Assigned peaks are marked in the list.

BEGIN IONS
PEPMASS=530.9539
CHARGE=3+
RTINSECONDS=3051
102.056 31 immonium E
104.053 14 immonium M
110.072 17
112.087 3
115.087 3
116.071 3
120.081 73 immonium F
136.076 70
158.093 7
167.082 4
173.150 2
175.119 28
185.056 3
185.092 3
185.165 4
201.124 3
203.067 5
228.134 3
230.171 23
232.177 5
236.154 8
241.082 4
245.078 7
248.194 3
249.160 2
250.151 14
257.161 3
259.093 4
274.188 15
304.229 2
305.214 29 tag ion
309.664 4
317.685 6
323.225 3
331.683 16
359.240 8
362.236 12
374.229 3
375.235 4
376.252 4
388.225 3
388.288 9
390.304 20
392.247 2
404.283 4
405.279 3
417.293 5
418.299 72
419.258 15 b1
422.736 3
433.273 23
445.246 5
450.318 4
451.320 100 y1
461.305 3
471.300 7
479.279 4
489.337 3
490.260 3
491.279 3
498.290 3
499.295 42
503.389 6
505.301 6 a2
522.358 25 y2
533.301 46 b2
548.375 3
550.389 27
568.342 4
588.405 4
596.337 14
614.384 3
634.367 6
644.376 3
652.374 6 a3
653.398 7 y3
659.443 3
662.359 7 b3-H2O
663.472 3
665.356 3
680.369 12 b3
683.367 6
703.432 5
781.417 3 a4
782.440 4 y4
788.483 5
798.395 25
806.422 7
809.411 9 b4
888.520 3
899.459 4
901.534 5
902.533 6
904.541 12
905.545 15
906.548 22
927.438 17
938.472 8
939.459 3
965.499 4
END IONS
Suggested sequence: [TMTpro]-NNFEEMAK[TMTpro]
Reliability: confident
Mods: a TMTpro tag on the N-terminus and a TMTpro tag on K8 | Molecular formula: C57[13C]14H113N13[15N]4O21S | Calculated mass: 1589.8369 Da | Precursor error: +1.9 ppm | Share of listed intensity explained: 34% | Backbone bonds with an ion: 7 of 7 | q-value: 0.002 | Precursor neutral mass: 1589.840 Da

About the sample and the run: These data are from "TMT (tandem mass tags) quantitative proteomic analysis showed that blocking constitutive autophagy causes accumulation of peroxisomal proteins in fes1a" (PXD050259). This one is from Arabidopsis thaliana. The sample: material: seedlings; medium: MS solid medium. Digestion protease: trypsin. The spectra come from Q Exactive HF, and fragmentation was by HCD.